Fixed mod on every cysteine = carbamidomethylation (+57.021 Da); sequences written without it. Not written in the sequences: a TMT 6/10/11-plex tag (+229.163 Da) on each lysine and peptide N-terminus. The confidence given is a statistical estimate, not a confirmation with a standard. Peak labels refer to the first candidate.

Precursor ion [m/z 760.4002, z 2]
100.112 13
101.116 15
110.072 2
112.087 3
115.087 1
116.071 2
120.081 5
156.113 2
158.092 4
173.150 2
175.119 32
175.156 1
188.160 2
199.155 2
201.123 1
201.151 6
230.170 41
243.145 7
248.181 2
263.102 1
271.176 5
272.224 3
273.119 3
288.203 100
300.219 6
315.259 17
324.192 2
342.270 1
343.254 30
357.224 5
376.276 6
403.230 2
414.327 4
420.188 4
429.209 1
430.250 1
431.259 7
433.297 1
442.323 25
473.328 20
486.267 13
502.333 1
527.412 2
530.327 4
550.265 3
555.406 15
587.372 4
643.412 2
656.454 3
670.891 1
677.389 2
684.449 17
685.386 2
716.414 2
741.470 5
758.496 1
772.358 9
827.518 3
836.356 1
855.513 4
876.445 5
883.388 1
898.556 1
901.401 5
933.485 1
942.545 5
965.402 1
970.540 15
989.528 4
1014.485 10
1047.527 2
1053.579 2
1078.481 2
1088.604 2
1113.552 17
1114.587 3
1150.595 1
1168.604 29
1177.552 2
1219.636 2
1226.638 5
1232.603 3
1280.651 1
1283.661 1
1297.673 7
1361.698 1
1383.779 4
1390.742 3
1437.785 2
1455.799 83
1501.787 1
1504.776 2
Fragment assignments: 175.119 (y1 +R), 288.203 (y2 +I), 403.230 (y3 +D), 550.265 (y4 +M[Oxidation]), 836.356 (y7 +GND), 965.402 (y8 +E), 1078.481 (y9 +L), 1177.552 (y10 +V), 343.254 (b1 +I), 442.323 (b2 +V), 555.406 (b3 +L), 684.449 (b4 +E), 741.470 (b5 +G), 855.513 (b6 +N), 970.540 (b7 +D), 1232.603 (b9 +M[Oxidation]D), 158.092 (y1-NH3), 271.176 (y2-NH3), 486.267 (y4-CH4SO), 772.358 (y7-CH4SO), 901.401 (y8-CH4SO), 1014.485 (y9-CH4SO), 1113.552 (y10-CH4SO), 1053.579 (b8-CH4SO), 1168.604 (b9-CH4SO), 315.259 (a1), 414.327 (a2), 527.412 (a3), 656.454 (a4), 827.518 (a6), 942.545 (a7), 112.087 (R-NH3 immonium), 230.170 (intact tag)
Potential peptides:
#1 IVLEGNDM[Oxidation]DIR (0.99)
Theoretical neutral mass: 1518.7915 Da
Explained intensity: 61%
Organism: Staphylococcus aureus
Residues the ladder does not order: none

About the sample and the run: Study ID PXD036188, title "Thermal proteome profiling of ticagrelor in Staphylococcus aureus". Sample: Staphylococcus aureus. Digestion was done with trypsin. Spectra were acquired on Q Exactive.